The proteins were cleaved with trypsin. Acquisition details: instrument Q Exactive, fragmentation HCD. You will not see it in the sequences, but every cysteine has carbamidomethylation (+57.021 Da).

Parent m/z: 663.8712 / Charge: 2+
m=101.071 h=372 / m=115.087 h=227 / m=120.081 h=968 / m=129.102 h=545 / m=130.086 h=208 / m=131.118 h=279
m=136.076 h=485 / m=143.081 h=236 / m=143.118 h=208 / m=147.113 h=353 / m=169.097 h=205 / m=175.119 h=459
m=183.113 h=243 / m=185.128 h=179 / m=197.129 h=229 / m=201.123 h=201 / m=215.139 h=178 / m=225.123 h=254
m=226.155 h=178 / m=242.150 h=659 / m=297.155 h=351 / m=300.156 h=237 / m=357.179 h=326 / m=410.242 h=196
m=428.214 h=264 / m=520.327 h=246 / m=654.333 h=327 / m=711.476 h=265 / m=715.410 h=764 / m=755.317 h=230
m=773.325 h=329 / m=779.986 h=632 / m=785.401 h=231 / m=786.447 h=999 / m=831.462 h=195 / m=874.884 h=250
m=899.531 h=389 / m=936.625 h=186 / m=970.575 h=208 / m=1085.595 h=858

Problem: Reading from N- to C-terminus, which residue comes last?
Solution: Arginine (R).

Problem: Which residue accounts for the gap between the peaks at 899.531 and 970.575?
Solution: The gap comes to 71.044. The residue that fits is alanine (A), residue mass 71.037.

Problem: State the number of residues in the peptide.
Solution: 13 residues long.

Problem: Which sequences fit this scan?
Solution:
1. LQDALAGLEAVAR 0.99

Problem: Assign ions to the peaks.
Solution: [(101.071, "imm Q"), (175.119, "y1"), (225.123, "b2-NH3"), (242.150, "b2"), (300.156, "int DAL"), (357.179, "b3"), (428.214, "b4"), (715.410, "y7"), (786.447, "y8"), (899.531, "y9"), (970.575, "y10"), (1085.595, "y11")]

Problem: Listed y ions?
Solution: y1, y7, y8, y9, y10 and y11.

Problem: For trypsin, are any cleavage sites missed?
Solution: It has none.

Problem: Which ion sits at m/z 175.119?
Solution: The signal at m/z 175.119 is annotated y1: the last residue (R), charge 1+.

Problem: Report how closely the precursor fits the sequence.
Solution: Taking 663.8724 as the calculated m/z, the error equals -1.9 ppm.